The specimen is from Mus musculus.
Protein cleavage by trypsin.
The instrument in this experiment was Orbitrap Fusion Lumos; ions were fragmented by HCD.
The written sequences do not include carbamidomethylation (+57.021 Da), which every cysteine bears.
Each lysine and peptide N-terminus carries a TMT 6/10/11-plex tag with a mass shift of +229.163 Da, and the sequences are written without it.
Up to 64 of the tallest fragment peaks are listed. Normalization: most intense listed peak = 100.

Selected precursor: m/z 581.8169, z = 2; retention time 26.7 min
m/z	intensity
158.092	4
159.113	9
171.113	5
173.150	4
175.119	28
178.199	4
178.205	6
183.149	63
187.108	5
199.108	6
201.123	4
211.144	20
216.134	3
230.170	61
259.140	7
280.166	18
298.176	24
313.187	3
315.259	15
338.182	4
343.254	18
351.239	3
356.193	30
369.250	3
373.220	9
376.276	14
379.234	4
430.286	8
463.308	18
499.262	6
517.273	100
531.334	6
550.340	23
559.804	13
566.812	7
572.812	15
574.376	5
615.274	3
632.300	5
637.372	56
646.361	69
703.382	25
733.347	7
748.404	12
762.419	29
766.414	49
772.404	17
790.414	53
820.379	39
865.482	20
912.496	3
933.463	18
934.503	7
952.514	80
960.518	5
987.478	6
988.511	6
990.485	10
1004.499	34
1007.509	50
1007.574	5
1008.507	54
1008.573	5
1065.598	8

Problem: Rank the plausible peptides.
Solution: LSTDGSPTR
How sure: near certain

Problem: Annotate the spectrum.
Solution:
m/z 158.092: y1-NH3
m/z 175.119: y1
m/z 230.170: whole tag
m/z 259.140: y5²⁺
m/z 315.259: a1
m/z 343.254: b1
m/z 356.193: y3-NH3
m/z 373.220: y3
m/z 430.286: b2
m/z 499.262: y5-H2O
m/z 517.273: y5
m/z 531.334: b3
m/z 572.812: precursor-H2O²⁺
m/z 615.274: y6-NH3
m/z 632.300: y6
m/z 646.361: b4
m/z 703.382: b5
m/z 733.347: y7
m/z 762.419: a6
m/z 772.404: b6-H2O
m/z 790.414: b6
m/z 820.379: y8
m/z 960.518: a8
m/z 988.511: b8

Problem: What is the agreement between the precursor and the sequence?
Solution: The m/z calculates to 581.8169, so the error is 0.0 ppm.

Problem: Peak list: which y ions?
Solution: y1, y3, y5, y6, y7 and y8.